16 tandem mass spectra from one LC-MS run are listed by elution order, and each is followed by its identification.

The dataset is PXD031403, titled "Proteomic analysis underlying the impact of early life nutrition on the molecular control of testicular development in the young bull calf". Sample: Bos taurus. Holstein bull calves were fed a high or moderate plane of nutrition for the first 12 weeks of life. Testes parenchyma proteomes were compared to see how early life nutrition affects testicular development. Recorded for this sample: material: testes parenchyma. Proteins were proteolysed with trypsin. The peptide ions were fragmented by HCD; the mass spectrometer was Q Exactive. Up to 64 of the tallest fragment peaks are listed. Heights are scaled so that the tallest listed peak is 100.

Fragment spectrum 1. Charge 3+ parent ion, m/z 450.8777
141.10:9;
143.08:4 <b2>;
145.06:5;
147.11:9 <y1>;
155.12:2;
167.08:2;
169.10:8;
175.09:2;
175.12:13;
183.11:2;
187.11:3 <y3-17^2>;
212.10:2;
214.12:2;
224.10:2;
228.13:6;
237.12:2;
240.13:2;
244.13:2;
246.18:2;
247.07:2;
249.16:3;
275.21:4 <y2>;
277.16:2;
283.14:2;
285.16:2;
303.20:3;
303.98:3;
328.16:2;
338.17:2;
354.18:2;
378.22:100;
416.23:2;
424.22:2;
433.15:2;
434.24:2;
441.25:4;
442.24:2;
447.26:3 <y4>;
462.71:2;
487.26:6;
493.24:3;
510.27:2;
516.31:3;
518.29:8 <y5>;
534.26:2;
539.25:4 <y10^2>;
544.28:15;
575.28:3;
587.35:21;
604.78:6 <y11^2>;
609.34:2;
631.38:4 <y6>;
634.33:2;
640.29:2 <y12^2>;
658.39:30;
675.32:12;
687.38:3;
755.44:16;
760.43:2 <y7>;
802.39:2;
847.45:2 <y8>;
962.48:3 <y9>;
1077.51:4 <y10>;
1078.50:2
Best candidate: AAMDDSEIAGDKK 99%
Modified residues: none
Calculated mass: 1349.6133 Da
Cleavages seen: 11 of 12
Protein: MICOS complex subunit MIC60 (IMMT, F1MXX0)
Protein's organism: Bos taurus
Likely co-fragmented peptide: GSPAANVGVK [z=2] - 145.06 -> b2, 246.18 -> y2, 303.20 -> y3, 516.31 -> y5, 587.35 -> y6, 658.39 -> y7, 755.44 -> y8

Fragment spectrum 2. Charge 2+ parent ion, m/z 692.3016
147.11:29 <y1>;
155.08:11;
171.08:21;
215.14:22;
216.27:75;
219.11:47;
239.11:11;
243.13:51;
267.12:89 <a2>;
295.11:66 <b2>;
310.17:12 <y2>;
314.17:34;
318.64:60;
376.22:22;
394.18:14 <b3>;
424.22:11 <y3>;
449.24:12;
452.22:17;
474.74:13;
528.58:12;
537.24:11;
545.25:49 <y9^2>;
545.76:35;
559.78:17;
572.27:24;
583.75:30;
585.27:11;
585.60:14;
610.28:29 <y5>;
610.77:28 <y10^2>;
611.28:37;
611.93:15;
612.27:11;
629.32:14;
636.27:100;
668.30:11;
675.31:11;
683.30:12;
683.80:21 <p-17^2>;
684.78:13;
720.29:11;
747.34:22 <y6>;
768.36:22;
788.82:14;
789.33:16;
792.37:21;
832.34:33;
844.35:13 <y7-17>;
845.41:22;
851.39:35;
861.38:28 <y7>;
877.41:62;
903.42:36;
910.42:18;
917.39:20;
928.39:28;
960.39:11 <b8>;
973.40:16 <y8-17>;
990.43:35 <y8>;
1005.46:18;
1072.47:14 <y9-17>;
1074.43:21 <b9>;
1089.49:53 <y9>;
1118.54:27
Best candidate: YMVENHGENYK 99%
Modified residues: none
Calculated mass: 1382.5925 Da
Cleavages seen: 9 of 10
Protein: Nucleolar protein 16 (NOP16, Q5E996)
Protein's organism: Bos taurus

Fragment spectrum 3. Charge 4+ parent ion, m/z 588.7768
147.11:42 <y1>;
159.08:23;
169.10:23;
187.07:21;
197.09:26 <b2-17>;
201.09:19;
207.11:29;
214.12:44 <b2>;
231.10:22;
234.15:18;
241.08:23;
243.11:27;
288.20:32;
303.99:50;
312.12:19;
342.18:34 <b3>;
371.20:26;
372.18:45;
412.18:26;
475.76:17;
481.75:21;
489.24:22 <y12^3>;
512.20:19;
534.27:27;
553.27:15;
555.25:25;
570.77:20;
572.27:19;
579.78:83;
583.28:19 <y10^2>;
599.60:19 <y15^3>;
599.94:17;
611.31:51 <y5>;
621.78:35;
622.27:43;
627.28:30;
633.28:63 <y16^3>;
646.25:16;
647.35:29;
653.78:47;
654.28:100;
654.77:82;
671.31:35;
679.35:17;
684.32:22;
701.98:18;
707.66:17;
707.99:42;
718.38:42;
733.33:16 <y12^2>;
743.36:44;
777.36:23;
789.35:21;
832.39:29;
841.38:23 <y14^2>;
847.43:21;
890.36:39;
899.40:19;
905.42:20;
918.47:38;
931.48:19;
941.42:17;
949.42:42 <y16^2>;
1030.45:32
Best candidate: VNQLTDTDYHTTSQHPETHK 90%
Modified residues: none
Calculated mass: 2351.0778 Da
Cleavages seen: 9 of 19

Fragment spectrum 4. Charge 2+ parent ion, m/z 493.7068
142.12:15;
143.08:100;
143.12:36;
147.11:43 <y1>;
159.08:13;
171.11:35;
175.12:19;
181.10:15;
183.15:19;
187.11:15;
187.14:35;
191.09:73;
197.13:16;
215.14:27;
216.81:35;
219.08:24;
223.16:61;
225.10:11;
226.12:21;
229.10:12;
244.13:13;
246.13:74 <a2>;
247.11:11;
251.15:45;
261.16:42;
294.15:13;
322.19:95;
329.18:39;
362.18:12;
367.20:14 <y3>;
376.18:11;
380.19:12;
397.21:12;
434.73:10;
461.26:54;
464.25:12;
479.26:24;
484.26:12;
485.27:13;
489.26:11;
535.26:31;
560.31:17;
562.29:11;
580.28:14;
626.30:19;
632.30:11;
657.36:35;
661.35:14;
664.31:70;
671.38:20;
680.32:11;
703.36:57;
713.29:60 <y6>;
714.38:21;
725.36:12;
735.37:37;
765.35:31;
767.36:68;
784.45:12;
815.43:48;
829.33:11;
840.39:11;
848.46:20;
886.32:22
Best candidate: C(+57.02)IC(+57.02)ADGYK 90%
Modified residues: carbamidomethylation on C1 and carbamidomethylation on C3
Calculated mass: 985.3997 Da
Cleavages seen: 3 of 7
Protein: Protein disulfide isomerase CRELD1 (CRELD1, Q5EA46)
Protein's organism: Bos taurus

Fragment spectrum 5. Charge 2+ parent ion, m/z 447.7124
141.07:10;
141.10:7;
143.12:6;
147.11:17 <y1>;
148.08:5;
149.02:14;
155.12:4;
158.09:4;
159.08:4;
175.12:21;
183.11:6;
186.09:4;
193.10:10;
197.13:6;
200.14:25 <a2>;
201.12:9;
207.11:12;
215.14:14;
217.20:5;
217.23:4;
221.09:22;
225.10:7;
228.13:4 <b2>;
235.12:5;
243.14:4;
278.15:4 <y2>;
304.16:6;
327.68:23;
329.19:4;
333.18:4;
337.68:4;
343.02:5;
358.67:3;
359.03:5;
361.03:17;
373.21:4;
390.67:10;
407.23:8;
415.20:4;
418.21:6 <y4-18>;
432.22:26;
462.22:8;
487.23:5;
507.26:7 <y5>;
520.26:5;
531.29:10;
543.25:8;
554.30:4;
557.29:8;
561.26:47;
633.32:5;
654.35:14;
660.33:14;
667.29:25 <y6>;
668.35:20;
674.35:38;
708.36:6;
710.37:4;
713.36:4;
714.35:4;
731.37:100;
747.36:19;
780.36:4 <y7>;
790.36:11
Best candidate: NLC(+57.02)ASAMK 90%
Modified residues: carbamidomethylation on C3
Calculated mass: 893.4099 Da
Cleavages seen: 5 of 7
Protein: ATP-dependent RNA helicase (DDX31, A0AAA9RRF7)
Protein's organism: Bos taurus

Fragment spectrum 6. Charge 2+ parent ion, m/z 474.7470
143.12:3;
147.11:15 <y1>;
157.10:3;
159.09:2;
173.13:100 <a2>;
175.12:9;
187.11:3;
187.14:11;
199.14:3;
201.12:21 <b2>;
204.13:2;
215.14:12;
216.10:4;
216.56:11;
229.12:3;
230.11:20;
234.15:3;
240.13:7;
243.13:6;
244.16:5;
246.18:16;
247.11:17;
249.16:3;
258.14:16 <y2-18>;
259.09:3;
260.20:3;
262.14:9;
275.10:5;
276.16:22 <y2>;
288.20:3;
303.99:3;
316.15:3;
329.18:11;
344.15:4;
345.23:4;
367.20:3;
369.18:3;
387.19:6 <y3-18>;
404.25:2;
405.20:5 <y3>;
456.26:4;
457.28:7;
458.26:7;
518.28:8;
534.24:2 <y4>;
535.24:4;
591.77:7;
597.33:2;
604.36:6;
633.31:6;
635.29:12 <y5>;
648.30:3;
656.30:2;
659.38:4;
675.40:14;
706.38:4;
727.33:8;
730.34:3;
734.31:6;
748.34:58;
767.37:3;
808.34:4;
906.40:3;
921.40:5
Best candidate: SLITEEEK 99%
Modified residues: none
Calculated mass: 947.4811 Da
Cleavages seen: 6 of 7
Protein: non-specific serine/threonine protein kinase (NEK1, A0AAA9TSB6)
Protein's organism: Bos taurus
Likely co-fragmented peptide: SIDDLEEK [z=2] - 316.15 -> b3, 518.28 -> y4, 633.31 -> y5, 748.34 -> y6

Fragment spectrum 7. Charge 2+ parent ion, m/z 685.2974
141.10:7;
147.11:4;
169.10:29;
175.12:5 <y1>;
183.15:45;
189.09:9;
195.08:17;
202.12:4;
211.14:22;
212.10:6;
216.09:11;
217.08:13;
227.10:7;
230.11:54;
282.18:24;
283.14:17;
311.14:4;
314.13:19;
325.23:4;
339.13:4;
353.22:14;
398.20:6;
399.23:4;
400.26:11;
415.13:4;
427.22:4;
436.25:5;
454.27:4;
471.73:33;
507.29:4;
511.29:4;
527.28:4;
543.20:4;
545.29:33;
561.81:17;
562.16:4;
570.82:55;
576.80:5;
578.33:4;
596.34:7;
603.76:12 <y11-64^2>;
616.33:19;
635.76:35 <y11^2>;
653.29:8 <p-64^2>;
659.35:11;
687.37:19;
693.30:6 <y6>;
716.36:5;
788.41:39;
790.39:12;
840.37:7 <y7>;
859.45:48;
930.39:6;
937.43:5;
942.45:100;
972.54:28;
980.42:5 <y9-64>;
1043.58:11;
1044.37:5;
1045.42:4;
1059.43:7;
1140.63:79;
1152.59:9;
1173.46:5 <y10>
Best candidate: VPEGM(+15.99)FGTC(+57.02)AER 90%
Modified residues: oxidation on M5 and carbamidomethylation on C9
Calculated mass: 1368.5802 Da
Cleavages seen: 5 of 11
Protein: LOC515676 protein (LOC515676, A6QPB8)
Protein's organism: Bos taurus
Likely co-fragmented peptide: TQPALATAAPATEK [z=2] - 147.11 -> y1, 230.11 -> b2, 398.20 -> b4, 511.29 -> b5, 545.29 -> y5, 616.33 -> y6, 687.37 -> y7, 788.41 -> y8, 859.45 -> y9, 972.54 -> y10, 1140.63 -> y12

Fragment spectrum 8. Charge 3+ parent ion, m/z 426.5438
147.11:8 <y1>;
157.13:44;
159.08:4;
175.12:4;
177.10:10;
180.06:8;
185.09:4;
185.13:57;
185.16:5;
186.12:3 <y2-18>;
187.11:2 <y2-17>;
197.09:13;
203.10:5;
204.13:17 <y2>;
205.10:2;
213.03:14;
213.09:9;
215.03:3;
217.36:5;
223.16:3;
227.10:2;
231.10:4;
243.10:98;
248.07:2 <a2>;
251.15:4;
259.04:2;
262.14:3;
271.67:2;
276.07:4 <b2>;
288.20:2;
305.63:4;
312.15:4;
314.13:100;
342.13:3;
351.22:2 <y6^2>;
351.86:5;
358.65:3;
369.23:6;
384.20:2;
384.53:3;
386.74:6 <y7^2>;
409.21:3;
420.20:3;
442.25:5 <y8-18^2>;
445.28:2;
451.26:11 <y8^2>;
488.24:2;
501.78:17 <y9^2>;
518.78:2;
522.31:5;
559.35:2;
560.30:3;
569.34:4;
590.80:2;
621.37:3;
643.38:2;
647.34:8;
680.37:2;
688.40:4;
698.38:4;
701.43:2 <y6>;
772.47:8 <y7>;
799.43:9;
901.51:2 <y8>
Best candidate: DC(+57.02)TEALRLDGK 90%
Modified residues: carbamidomethylation on C2
Calculated mass: 1276.6082 Da
Cleavages seen: 6 of 10
Protein: Translocase of outer mitochondrial membrane 34 (TOMM34, A0ABI0NLH2)
Protein's organism: Bos taurus

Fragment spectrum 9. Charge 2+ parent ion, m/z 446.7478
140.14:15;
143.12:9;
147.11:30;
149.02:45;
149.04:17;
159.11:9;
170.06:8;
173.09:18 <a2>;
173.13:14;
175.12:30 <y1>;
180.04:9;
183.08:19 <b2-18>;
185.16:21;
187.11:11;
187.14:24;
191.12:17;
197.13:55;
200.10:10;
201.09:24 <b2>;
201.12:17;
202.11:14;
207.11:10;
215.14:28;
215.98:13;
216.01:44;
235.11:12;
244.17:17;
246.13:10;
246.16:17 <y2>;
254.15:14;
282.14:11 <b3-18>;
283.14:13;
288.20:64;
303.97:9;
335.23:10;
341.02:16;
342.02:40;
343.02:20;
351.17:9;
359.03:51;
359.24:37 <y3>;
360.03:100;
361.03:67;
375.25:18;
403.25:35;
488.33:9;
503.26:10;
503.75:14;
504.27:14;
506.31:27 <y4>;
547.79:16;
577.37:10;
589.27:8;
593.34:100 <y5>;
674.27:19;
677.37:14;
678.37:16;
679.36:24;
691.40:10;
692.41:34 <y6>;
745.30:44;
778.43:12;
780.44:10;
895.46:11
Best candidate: EAVSFIAR 99%
Modified residues: none
Calculated mass: 891.4814 Da
Cleavages seen: 6 of 7
Protein: Sulfatase N-terminal domain-containing protein (LOC516494, A0ABI0NMJ8)
Protein's organism: Bos taurus

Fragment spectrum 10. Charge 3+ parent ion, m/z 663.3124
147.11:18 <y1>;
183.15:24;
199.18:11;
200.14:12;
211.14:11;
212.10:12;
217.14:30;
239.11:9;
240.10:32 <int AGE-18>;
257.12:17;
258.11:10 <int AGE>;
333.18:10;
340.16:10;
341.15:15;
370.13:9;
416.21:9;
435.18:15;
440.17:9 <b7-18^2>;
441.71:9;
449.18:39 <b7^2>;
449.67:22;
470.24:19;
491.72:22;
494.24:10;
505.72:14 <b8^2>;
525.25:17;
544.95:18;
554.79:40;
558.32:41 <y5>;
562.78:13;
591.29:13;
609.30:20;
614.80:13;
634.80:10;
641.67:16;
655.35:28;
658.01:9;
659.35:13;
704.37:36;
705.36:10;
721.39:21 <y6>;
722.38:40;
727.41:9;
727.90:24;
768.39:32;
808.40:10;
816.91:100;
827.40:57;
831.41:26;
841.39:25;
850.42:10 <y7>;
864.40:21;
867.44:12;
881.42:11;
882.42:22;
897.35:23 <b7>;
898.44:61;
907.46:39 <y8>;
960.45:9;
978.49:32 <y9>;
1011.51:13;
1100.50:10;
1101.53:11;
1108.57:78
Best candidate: C(+57.02)EEIHNNLAGEYPNISK 90%
Modified residues: carbamidomethylation on C1
Calculated mass: 1986.9105 Da
Cleavages seen: 7 of 16
Protein: Nesprin-2 (SYNE2, F1MF78)
Protein's organism: Bos taurus
Likely co-fragmented peptide: QQTPPGLC(+57.02)PLAGNSVHADK [z=3] - 257.12 -> b2, 333.18 -> y3, 470.24 -> y4, 609.30 -> b6, 722.38 -> b7, 827.40 -> y8, 898.44 -> y9, 1108.57 -> y11

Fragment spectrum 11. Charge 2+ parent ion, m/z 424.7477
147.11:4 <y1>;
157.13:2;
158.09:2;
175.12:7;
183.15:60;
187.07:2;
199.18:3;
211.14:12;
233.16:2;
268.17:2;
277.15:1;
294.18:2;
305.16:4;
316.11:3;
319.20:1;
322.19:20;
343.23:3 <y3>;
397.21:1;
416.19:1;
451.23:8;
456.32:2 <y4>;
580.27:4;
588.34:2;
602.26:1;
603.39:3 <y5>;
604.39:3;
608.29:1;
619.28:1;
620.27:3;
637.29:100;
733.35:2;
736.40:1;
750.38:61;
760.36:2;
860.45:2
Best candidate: GSTFLPVK 90%
Modified residues: none
Calculated mass: 847.4804 Da
Cleavages seen: 4 of 7
Protein: Platelet-derived growth factor receptor alpha (PDGFRA, A0A3Q1ME99)
Protein's organism: Bos taurus

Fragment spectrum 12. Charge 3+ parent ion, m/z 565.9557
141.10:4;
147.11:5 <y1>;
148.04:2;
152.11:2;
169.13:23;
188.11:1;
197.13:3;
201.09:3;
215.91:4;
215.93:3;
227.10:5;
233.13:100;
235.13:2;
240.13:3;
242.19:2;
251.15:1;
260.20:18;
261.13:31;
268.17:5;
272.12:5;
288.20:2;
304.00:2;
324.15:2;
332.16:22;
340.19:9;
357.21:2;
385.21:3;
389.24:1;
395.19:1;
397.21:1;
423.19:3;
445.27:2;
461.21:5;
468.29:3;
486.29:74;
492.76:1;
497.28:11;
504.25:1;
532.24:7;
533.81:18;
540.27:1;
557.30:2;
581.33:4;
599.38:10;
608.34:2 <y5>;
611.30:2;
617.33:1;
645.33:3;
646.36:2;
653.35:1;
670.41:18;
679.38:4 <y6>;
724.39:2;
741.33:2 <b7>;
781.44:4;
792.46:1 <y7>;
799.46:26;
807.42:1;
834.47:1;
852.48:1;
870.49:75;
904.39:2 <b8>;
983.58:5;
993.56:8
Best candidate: AYHNSPAYLAYINAK 90%
Modified residues: none
Calculated mass: 1694.8417 Da
Cleavages seen: 5 of 14
Protein: SWI/SNF-related matrix-associated actin-dependent regulator of chromatin subfamily E member 1 (SMARCE1, A5PKF6)
Protein's organism: Bos taurus
Likely co-fragmented peptide: M(+15.99)IAEAIPELK [z=2] - 260.20 -> y2, 261.13 -> b2, 332.16 -> b3, 389.24 -> y3, 461.21 -> b4, 486.29 -> y4, 532.24 -> b5, 599.38 -> y5, 645.33 -> b6, 670.41 -> y6, 799.46 -> y7, 870.49 -> y8, 983.58 -> y9

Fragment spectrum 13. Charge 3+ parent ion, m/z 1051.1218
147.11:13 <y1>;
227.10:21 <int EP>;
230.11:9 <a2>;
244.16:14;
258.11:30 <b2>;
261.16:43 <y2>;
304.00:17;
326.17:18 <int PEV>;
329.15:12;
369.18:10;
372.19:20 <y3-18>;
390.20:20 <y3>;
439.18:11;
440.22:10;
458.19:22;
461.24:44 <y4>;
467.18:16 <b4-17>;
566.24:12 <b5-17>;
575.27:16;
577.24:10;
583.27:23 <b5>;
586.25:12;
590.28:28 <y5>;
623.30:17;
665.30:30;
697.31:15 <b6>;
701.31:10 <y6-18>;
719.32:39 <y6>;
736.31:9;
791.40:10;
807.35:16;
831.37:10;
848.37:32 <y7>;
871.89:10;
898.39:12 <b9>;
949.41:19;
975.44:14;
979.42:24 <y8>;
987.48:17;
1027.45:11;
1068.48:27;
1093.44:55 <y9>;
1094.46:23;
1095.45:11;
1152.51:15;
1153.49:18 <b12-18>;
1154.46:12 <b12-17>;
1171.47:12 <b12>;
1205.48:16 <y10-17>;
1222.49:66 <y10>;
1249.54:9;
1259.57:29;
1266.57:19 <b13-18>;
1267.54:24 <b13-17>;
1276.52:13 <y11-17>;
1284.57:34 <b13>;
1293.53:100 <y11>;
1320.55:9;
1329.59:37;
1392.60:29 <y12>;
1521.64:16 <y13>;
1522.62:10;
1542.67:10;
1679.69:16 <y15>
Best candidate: QEPEVNGGSGDTISTGTEVAENMEEEAENK 99%
Modified residues: none
Calculated mass: 3150.3419 Da
Cleavages seen: 20 of 29
Protein: Nuclear autoantigenic sperm protein (NASP, Q2T9P4)
Protein's organism: Bos taurus

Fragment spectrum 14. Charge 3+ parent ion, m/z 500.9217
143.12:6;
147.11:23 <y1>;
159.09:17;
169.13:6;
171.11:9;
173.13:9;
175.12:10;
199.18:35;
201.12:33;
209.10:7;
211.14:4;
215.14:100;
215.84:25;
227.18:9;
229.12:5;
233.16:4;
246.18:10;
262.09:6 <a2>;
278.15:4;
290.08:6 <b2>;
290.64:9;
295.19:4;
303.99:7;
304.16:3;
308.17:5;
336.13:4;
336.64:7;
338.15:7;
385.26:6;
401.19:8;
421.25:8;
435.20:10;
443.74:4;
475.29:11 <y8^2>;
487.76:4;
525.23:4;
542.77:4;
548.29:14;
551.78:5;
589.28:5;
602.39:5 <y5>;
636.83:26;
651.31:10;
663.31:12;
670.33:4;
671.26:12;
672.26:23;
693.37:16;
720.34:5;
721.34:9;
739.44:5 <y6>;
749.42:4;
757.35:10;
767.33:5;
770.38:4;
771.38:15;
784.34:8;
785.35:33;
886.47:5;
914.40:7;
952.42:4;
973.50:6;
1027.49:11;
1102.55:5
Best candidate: C(+57.02)EFDPLHTQLLK 90%
Modified residues: carbamidomethylation on C1
Calculated mass: 1499.7443 Da
Cleavages seen: 5 of 11
Protein: Cordon-bleu WH2 repeat protein like 1 (COBLL1, A0A3Q1NNE9)
Protein's organism: Bos taurus
Likely co-fragmented peptide: HGIVEDWDLMER [z=3] - 175.12 -> y1, 304.16 -> y2, 308.17 -> b3, 435.20 -> y3, 548.29 -> y4, 651.31 -> b6, 663.31 -> y5, 952.42 -> b8

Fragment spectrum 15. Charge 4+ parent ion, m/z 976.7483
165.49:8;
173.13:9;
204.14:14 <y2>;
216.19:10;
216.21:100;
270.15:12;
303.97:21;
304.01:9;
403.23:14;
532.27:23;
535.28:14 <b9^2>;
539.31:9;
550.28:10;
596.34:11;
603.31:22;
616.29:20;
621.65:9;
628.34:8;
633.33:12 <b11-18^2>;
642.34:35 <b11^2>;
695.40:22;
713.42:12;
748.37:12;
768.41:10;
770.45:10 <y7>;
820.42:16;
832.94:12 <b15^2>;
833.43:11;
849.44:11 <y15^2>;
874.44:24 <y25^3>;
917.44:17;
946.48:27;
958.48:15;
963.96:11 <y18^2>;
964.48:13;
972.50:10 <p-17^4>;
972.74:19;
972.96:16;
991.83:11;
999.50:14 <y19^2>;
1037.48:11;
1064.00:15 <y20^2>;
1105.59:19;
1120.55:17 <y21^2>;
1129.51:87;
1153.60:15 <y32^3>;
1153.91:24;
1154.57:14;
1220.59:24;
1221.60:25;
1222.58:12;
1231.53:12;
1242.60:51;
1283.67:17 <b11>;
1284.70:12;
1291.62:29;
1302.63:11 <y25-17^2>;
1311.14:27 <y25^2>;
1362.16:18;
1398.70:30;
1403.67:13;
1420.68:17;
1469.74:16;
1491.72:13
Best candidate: VSMKPEFLHLTPGVQLEAGGDNLGQQYHSPQEVIGK 90%
Modified residues: none
Calculated mass: 3902.9625 Da
Cleavages seen: 10 of 35
Protein: Uridine 5'-monophosphate synthase (UMPS, P31754)
Protein's organism: Bos taurus
Likely co-fragmented peptide: SSLSSAQADFNQLAELDR [z=2] - 403.23 -> y3, 532.27 -> y4, 603.31 -> y5, 1220.59 -> y10, 1291.62 -> y11, 1420.68 -> b14

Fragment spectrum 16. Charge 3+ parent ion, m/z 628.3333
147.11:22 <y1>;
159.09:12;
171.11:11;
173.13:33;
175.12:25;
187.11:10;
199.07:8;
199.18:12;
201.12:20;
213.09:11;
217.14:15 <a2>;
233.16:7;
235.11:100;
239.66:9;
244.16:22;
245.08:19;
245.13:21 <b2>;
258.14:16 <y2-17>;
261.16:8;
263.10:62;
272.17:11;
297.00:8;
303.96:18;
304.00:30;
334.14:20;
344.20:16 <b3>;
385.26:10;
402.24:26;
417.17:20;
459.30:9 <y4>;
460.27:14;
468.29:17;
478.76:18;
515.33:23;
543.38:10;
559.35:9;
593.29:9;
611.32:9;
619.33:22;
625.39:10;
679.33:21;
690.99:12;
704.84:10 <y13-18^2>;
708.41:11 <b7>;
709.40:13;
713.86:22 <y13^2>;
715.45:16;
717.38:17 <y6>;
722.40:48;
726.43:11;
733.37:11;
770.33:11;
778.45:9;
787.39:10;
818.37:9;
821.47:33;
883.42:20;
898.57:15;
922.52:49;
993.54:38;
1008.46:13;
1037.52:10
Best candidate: MLVIPPGLSEEEEALQK 90%
Modified residues: none
Calculated mass: 1881.9758 Da
Cleavages seen: 7 of 16
Protein: Negative elongation factor E (NELFE, Q0V898)
Protein's organism: Bos taurus